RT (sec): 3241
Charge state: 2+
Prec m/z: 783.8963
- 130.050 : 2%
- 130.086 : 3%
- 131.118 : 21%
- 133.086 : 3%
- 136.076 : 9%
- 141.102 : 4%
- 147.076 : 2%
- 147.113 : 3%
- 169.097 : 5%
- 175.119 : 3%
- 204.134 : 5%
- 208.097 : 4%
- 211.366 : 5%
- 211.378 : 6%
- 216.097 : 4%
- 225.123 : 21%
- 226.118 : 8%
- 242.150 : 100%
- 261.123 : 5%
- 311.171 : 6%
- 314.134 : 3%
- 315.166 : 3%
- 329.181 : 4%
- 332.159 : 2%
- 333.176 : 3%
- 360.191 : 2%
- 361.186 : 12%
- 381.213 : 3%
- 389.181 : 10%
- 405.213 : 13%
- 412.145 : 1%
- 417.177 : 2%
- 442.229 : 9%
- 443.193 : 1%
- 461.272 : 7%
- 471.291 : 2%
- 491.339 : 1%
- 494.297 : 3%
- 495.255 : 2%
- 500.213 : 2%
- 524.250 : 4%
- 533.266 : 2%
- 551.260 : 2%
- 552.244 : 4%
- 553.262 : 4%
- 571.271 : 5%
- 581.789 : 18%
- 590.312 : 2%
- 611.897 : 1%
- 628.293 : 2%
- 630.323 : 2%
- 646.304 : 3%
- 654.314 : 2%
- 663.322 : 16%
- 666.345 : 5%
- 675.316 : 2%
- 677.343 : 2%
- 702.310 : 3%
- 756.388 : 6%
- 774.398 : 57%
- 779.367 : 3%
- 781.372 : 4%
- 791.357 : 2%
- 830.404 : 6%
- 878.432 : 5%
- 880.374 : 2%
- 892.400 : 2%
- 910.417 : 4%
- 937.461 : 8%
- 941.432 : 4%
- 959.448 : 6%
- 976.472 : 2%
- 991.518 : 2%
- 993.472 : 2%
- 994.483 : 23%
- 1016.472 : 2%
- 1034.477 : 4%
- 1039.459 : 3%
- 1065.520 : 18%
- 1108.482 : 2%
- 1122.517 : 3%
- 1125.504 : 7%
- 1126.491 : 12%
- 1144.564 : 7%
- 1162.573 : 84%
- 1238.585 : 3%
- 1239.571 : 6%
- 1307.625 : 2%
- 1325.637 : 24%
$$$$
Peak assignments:
  147.113 y1+ +K
  204.134 y2+ +G
  333.176 y3+ +E
  461.272 y4+ +K
  590.312 y5+ +E
  677.343 y6+ +S
  774.398 y7+ +P
  937.461 y8+ +Y
  994.483 y9+ +G
  1065.520 y10+ +A
  533.266 y10++
  1162.573 y11+ +P
  581.789 y11++
  1325.637 y12+ +Y
  663.322 y12++
  242.150 b2+ +LQ
  405.213 b3+ +Y
  630.323 b6+ +PAG
  130.086 y1-NH3+
  315.166 y3-H2O+
  756.388 y7-H2O+
  976.472 y9-H2O+
  1144.564 y11-H2O+
  1307.625 y12-H2O+
  654.314 y12-H2O++
  225.123 b2-NH3+
  141.102 internal-PA-CO
  169.097 internal-PA
  226.118 internal-PAG
  261.123 internal-YP
  314.134 internal-PSE
  332.159 internal-YPA
  389.181 internal-QYP
  442.229 internal-PSEK
  571.271 internal-PSEKE
  628.293 internal-PSEKEG
  136.076 immonium Y
Hits:
  LQYPAGYPSEKEGK | 0.99
Elemental formula: C71H107N17O23
Calculated mass: 1565.7726 Da
Error: +3.5 ppm
Backbone bonds with an ion: 12 of 13
Precursor neutral mass: 1565.778 Da
Order not shown by the fragments: L1-Q2

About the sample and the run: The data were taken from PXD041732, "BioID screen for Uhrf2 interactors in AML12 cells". The origin of the sample is Mus musculus. Conditions of this sample: strain: AML12; material: hepatocyte cell line cells; genotype: doxycycline-inducible Uhrf2-BioID; treatment: doxycycline + MG-132; dose: doxycycline 10 ug/ml, MG-132 5 uM; medium: DMEM, 10% FBS, 1% penicillin/streptomycin, 50 uM biotin; extract: streptavidin pull-down of biotinylated proteins. Proteins were cut into peptides with trypsin. Measurements were performed with Q Exactive HF as the instrument.